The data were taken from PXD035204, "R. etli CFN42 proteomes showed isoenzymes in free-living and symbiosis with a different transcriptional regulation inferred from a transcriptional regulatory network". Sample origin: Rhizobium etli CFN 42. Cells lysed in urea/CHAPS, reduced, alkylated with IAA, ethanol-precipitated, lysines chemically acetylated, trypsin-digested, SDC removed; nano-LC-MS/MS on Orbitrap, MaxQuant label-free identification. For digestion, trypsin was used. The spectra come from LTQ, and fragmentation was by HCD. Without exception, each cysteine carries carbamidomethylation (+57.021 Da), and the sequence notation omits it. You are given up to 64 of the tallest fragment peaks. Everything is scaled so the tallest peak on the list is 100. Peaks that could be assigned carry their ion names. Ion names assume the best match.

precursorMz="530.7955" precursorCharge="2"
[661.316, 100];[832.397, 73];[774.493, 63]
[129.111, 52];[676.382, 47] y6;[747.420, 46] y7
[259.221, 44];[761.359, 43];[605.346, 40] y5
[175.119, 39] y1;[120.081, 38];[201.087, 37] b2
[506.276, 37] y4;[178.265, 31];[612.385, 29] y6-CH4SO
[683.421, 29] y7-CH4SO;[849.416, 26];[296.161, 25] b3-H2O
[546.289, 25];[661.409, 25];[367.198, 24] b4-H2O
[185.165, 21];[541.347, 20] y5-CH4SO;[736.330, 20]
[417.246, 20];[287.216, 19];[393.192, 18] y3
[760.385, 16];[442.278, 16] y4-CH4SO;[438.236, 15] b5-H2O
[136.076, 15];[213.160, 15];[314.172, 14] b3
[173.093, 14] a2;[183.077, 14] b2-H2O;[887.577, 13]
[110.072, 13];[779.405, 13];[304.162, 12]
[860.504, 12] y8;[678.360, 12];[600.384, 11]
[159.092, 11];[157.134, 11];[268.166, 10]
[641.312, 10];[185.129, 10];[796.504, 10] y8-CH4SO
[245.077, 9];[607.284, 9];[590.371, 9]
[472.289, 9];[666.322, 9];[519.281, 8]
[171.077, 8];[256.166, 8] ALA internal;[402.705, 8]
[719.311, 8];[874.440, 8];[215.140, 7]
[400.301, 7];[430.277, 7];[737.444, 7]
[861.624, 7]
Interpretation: EALAAVLAM[Oxidation]R [secure, 99%]
Modifications: oxidation on M9
Calculated monoisotopic mass: 1059.5747 Da
Share of listed intensity explained: 36%
Bond coverage: 7 of 9
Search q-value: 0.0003
Source protein: Hypothetical conserved protein (RHE_CH01447, Q2KA86)
Location: 83-92
Protein's organism: Rhizobium etli